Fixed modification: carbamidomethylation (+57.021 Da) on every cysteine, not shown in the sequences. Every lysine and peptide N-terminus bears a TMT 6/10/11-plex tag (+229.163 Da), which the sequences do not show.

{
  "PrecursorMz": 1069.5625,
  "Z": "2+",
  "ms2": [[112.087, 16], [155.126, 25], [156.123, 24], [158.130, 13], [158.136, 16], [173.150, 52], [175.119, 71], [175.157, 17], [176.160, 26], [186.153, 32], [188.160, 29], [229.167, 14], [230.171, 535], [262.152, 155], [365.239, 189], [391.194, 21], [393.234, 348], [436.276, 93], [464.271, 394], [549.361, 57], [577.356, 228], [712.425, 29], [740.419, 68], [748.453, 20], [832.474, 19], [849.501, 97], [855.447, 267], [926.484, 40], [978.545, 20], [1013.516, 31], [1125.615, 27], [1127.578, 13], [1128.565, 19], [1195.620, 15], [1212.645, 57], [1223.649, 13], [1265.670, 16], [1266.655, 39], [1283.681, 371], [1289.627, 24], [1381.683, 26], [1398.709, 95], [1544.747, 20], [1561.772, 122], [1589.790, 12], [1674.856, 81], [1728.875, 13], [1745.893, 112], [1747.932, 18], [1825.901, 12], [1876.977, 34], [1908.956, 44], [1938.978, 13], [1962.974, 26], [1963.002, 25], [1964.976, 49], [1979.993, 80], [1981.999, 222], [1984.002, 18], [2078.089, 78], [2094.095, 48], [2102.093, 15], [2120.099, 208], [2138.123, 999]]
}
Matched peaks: [(112.087, "imm R-NH3"), (175.119, "y1+"), (230.171, "whole tag"), (262.152, "y2+"), (365.239, "a1+"), (391.194, "y3+"), (393.234, "b1+"), (436.276, "a2+"), (464.271, "b2+"), (549.361, "a3+"), (577.356, "b3+"), (712.425, "a4+"), (740.419, "b4+"), (748.453, "y4+"), (832.474, "y5-NH3+"), (849.501, "y5+"), (855.447, "b5+"), (926.484, "b6+"), (978.545, "y6+"), (1013.516, "b7+"), (1125.615, "y7+"), (1195.620, "y8-NH3+"), (1212.645, "y8+"), (1265.670, "y9-H2O+"), (1266.655, "y9-NH3+"), (1283.681, "y9+"), (1289.627, "b9+"), (1381.683, "y10-NH3+"), (1398.709, "y10+"), (1544.747, "y11-NH3+"), (1561.772, "y11+"), (1674.856, "y12+"), (1728.875, "y13-NH3+"), (1745.893, "y13+"), (1747.932, "b11+"), (1876.977, "b12+"), (2138.123, "prec+")]
Interpretation: YALYDASFETKESR
Assignment confidence: 0.99
Mods: only the fixed ones
Monoisotopic mass: 2137.1097 Da
Cleavages seen: 13 of 13
From protein: Destrin (DSTN, P60981)

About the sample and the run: The sample was sourced from Homo sapiens. Sample details: strain: iPSC line with NKX2-1 GFP and SFTPC tdTomato reporters; material: iPSC-derived alveolar epithelial type 2 cells; genotype: doxycycline-inducible KRAS G12D in AAVS1; extract: whole proteome; tmt mix: doxycycline vs vehicle. Digestion of the proteins employed trypsin. What were the spectra measured on? Q Exactive HF-X. Charge deconvolution was applied to those fragments whose charge was readable.